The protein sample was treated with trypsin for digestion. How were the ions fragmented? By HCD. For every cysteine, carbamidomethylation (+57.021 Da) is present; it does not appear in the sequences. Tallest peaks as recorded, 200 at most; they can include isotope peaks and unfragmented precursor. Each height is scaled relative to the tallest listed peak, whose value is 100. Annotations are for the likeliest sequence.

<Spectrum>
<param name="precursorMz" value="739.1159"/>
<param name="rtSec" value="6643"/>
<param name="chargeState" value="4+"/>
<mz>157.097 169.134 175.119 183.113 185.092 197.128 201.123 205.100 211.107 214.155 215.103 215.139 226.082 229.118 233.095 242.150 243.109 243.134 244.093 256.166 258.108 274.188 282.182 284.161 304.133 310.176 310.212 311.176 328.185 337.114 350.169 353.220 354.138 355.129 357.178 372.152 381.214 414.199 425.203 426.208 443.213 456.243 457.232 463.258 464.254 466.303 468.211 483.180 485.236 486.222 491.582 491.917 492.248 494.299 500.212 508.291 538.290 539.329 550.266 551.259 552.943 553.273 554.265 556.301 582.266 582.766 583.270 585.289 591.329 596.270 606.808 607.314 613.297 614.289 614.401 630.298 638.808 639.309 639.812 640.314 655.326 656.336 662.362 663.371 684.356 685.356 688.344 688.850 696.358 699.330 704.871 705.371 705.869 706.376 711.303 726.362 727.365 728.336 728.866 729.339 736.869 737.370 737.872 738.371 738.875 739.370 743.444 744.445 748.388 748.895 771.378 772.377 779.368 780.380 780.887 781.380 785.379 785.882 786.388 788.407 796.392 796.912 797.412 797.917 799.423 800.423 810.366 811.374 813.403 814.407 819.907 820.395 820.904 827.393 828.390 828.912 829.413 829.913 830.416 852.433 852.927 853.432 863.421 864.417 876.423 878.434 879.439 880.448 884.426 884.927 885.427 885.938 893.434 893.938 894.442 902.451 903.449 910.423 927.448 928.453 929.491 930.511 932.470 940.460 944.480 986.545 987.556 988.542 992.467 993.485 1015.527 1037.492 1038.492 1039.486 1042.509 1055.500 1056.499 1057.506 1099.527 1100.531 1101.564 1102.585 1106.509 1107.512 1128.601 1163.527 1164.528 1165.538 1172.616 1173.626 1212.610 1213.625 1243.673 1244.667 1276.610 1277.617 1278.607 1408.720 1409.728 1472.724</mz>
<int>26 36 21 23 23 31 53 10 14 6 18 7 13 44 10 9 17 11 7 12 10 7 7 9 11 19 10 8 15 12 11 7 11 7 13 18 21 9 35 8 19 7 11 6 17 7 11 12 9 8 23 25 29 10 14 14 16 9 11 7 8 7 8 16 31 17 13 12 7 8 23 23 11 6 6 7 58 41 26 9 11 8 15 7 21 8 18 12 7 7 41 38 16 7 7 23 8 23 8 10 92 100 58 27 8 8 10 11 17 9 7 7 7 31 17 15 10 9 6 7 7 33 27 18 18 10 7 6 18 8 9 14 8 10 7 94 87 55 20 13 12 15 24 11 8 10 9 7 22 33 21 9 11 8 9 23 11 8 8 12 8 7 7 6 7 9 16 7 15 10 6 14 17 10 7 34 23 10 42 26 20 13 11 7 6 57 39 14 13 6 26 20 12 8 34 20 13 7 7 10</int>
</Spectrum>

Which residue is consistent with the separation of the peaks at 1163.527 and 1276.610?
Gap of 113.083 observed, consistent with residue mass 113.084 for leucine or isoleucine (L/I).

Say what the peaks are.
ion	m/z
internal PS-CO	157.097
internal PV-CO	169.134
y1	175.119
internal PS	185.092
internal PV	197.128
a2	201.123
b2-H2O	211.107
internal LQ-CO	214.155
internal VD	215.103
internal IE-CO	215.139
internal EN-H2O	226.082
b2	229.118
internal LQ	242.150
internal NQ	243.109
internal IE	243.134
internal EN	244.093
internal QE	258.108
y2	274.188
internal SPV	284.161
b3-H2O	310.176
internal PVL	310.212
b3	328.185
internal QEN-H2O	354.138
internal DLQ	357.178
internal QEN	372.152
internal PSPV	381.214
internal LGNE	414.199
b4-H2O	425.203
b4-H2O isotope	426.208
b4	443.213
internal VDLQ	456.243
internal LQEN	485.236
internal DLQE	486.222
y13(3+)	491.582
y13(3+) isotope	491.917
y13(3+) 2nd isotope	492.248
internal PSPVL	494.299
internal QENQ	500.212
y4	508.291
b5-H2O	538.290
y10-CH4SO(2+)	550.266
y15(3+)	552.943
y15(3+) isotope	553.273
b5	556.301
y10(2+)	582.266
y10(2+) isotope	582.766
y10(2+) 2nd isotope	583.270
y5-CH4SO	591.329
y11-CH4SO(2+)	606.808
y11-CH4SO(2+) isotope	607.314
y11-NH3(2+)	630.298
y11(2+)	638.808
y11(2+) isotope	639.309
y11(2+) 2nd isotope	639.812
y11(2+) 3rd isotope	640.314
y5	655.326
y6-CH4SO	662.362
y6-CH4SO isotope	663.371
b6	684.356
b6 isotope	685.356
y12(2+)	688.344
y12(2+) isotope	688.850
y13-CH4SO(2+)	704.871
y13-CH4SO(2+) isotope	705.371
y13-CH4SO(2+) 2nd isotope	705.869
y13-CH4SO(2+) 3rd isotope	706.376
y6	726.362
y6 isotope	727.365
y13(2+)	736.869
y13(2+) isotope	737.370
y13(2+) 2nd isotope	737.872
y13(2+) 3rd isotope	738.371
y14-CH4SO(2+)	748.388
y14-CH4SO(2+) isotope	748.895
y14-H2O(2+)	771.378
y14(2+)	780.380
y14(2+) isotope	780.887
y15-CH4SO(2+)	796.912
y15-CH4SO(2+) isotope	797.412
y15-CH4SO(2+) 2nd isotope	797.917
y7-CH4SO	799.423
y7-CH4SO isotope	800.423
b7	813.403
b7 isotope	814.407
y15-H2O(2+)	819.907
y15-NH3(2+)	820.395
y15-NH3(2+) isotope	820.904
y15(2+)	828.912
y15(2+) isotope	829.413
y15(2+) 2nd isotope	829.913
y15(2+) 3rd isotope	830.416
y7	863.421
y7 isotope	864.417
y16-H2O(2+)	884.426
y16-NH3(2+)	884.927
y16-NH3(2+) isotope	885.427
y16(2+)	893.434
y16(2+) isotope	893.938
y16(2+) 2nd isotope	894.442
b8-NH3	910.423
b8	927.448
y8	992.467
b9-H2O	1037.492
b9-H2O isotope	1038.492
y9-CH4SO	1042.509
b9	1055.500
b9 isotope	1056.499
b9 2nd isotope	1057.506
y10-CH4SO	1099.527
y10-CH4SO isotope	1100.531
y9	1106.509
y9 isotope	1107.512
y10	1163.527
y10 isotope	1164.528
y10 2nd isotope	1165.538
y11-CH4SO	1212.610
y11	1276.610
y11 isotope	1277.617
y13	1472.724

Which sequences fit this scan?
EVVDLQENQIEPSPVLGNEHAM(+15.99)SFVR
Est. probability: 0.99
Looks chimeric with: SYVILPEADETLK (2+), giving b3 350.169, b4 463.258, y8 902.451, y9 1015.527